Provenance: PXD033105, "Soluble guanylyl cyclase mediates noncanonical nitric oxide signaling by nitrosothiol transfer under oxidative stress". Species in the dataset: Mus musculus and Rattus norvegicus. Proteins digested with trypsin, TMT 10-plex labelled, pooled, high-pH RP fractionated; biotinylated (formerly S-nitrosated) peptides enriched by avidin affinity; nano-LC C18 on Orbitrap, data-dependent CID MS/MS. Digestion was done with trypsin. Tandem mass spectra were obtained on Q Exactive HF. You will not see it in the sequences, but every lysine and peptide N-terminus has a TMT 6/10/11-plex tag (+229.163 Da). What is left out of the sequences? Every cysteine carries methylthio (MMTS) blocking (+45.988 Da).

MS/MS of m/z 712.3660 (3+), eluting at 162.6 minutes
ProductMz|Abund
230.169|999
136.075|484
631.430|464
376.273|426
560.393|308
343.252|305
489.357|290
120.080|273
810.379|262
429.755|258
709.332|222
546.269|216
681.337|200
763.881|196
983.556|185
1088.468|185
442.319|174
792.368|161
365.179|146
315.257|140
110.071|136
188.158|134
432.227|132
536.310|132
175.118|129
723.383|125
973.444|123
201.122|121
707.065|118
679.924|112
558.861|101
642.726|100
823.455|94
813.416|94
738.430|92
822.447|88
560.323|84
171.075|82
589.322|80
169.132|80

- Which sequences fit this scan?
  SDGGYTYDTSDLAAIK
Confidence: very high, 99%

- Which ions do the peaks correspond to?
  376.273 y1 +K, 489.357 y2 +I, 560.393 y3 +A, 631.430 y4 +A, 432.227 b2 +SD, 546.269 b4 +GG, 709.332 b5 +Y, 810.379 b6 +T, 973.444 b7 +Y, 1088.468 b8 +D, 792.368 b6-H2O, 681.337 a5, 136.075 Imm-Y, 230.169 cleaved tag